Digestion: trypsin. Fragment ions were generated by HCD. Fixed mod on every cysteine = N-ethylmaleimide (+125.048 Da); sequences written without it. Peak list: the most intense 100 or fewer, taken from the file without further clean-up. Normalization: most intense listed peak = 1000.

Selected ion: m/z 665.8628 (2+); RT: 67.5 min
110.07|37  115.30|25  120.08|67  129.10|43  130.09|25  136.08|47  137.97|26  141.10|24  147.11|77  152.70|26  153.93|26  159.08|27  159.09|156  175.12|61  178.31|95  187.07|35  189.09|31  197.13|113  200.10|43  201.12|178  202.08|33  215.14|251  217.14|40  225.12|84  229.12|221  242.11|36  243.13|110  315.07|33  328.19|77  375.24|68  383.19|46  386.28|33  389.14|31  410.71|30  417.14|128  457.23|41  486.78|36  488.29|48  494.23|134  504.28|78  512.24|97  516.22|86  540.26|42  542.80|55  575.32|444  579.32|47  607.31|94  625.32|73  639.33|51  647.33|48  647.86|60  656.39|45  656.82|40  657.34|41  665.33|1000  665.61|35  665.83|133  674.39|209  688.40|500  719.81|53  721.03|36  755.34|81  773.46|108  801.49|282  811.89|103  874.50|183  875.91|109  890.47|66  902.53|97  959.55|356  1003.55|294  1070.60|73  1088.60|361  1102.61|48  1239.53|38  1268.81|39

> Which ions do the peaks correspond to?
147.11 [y1 +K]; 488.29 [y4 +NVQ]; 575.32 [y5 +S]; 674.39 [y6 +V]; 773.46 [y7 +V]; 874.50 [y8 +T]; 1003.55 [y9 +E]; 1102.61 [y10 +V]; 229.12 [b2 +DL]; 328.19 [b3 +V]; 457.23 [b4 +E]; 657.34 [b6 +TV]; 129.10 [y1-H2O]; 130.09 [y1-NH3]; 542.80 [y10-H2O 2+]; 540.26 [b5-H2O]; 639.33 [b6-H2O]; 201.12 [a2]

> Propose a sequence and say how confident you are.
#1 DLVETVVSNVQK 0.99
Apparently also in the isolation window: ELEGTILAESLR (2+, m/z 665.86): 175.12 [y1]; 243.13 [b2]; 375.24 [y3]; 504.28 [y4]; 688.40 [y6]; 801.49 [y7]; 902.53 [y8]; 959.55 [y9]; 1088.60 [y10]